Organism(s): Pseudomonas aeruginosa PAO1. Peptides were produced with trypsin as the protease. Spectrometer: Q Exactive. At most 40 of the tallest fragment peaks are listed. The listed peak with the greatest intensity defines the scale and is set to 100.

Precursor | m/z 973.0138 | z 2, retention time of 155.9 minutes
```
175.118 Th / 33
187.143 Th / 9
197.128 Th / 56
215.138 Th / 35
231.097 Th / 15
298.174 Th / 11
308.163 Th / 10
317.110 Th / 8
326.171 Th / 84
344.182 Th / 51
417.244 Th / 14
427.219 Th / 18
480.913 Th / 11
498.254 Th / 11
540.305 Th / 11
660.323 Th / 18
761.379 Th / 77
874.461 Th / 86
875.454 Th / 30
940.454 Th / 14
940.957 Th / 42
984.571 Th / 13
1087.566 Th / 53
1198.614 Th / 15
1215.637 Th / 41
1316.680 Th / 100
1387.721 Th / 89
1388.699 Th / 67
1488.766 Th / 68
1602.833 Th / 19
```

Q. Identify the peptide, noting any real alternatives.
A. ITELTATQNVITNELER (0.99)

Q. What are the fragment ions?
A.
| m/z | ion |
|---|---|
| 175.12 | y1 |
| 187.14 | a2 |
| 197.13 | b2-H2O |
| 215.14 | b2 |
| 231.10 | internal-TE |
| 326.17 | b3-H2O |
| 344.18 | b3 |
| 417.24 | y3 |
| 540.31 | b5-H2O |
| 660.32 | y5 |
| 761.38 | y6 |
| 874.46 | y7 |
| 1087.57 | y9 |
| 1198.61 | y10-NH3 |
| 1215.64 | y10 |
| 1316.68 | y11 |
| 1387.72 | y12 |
| 1488.77 | y13 |